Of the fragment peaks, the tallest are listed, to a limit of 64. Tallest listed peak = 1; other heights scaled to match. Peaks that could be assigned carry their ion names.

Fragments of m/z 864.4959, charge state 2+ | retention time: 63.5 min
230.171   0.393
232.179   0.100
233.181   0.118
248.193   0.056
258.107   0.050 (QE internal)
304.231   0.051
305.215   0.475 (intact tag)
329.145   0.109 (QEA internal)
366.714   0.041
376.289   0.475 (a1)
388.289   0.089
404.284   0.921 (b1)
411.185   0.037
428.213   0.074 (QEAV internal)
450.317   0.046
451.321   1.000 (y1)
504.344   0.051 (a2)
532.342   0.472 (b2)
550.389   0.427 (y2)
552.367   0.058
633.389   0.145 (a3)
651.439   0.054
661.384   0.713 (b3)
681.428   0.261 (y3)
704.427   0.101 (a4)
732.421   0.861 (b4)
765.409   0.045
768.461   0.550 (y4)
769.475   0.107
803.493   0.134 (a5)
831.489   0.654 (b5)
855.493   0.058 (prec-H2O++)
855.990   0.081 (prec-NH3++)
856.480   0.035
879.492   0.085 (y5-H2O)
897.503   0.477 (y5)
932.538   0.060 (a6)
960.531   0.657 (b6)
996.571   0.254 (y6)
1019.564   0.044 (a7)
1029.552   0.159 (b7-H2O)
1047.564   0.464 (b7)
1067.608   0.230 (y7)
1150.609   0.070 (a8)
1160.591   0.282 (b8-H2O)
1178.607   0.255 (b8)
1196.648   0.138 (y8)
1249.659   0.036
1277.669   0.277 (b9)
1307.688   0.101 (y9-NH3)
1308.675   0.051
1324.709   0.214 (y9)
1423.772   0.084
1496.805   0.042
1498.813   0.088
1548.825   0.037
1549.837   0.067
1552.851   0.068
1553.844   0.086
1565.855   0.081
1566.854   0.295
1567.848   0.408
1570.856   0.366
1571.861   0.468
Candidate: (tmtpro)-VQEAVESMVK(tmtpro), 99%
Modifications: a TMTpro tag on the N-terminus and a TMTpro tag on K10; Chemical formula: C63[13C]14H132N14[15N]4O23S; Calculated monoisotopic mass: 1726.9785 Da; Mass error: -0.7 ppm; Cleavages seen: 9 of 9; Protein match: Protein FAM136A (FAM136A, Q96C01); Observed mass: 1726.977 Da

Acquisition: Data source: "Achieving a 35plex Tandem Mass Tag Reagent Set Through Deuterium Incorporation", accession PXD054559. Sample species: Homo sapiens. Experimental condition: material: cells. The proteins were cleaved with trypsin. Acquired with HCD fragmentation.